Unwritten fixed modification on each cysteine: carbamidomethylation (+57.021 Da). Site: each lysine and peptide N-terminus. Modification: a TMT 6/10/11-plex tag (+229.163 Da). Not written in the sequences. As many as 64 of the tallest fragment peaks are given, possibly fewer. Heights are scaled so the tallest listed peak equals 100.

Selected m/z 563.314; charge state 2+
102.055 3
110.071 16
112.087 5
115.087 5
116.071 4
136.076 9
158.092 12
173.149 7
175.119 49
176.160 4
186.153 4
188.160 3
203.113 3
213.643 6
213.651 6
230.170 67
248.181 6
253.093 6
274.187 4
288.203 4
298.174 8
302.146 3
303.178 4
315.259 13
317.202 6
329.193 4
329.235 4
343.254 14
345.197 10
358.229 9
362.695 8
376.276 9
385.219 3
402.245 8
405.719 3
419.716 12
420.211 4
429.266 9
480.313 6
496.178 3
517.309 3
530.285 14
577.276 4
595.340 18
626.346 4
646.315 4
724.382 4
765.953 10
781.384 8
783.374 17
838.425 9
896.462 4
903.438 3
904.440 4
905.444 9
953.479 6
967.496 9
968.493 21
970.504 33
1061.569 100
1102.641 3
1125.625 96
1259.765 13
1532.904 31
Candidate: IHDENLR (0.95)
Mods: only the fixed ones | Formula: C45[13C]4H81N14[15N]O15 | Monoisotopic mass: 1124.6141 Da | Explained intensity: 47% | Source protein: Luc7-like protein 3 (LUC7L3, O95232) | Residues: 61-67 | Protein's organism: Homo sapiens | Observed mass: 1124.613 Da | Residues the ladder does not order: none
Ion assignments: 102.055 = immonium E, 110.071 = immonium H, 112.087 = immonium R-NH3, 158.092 = y1-NH3, 175.119 = y1, 230.170 = tag ion, 288.203 = y2, 315.259 = a1, 343.254 = b1, 362.695 = b4(2+), 385.219 = y3-NH3, 402.245 = y3, 419.716 = b5(2+), 480.313 = b2, 496.178 = internal HDEN, 595.340 = b3, 646.315 = y5, 724.382 = b4, 783.374 = y6, 838.425 = b5, 1125.625 = precursor

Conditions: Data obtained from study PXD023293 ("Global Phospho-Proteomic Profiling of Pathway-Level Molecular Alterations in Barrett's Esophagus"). The sample was obtained from Homo sapiens. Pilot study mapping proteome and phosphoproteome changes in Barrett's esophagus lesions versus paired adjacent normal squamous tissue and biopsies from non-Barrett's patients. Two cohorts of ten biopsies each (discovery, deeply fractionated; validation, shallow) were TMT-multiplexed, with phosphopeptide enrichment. Sample conditions: material: esophageal biopsy; multiplexed: Barrett's esophagus, paired adjacent normal and non-Barrett's control biopsies. The protease here was trypsin. The measurements were made on Q Exactive HF-X. The software merged each recognised isotope cluster into one peak at charge 1.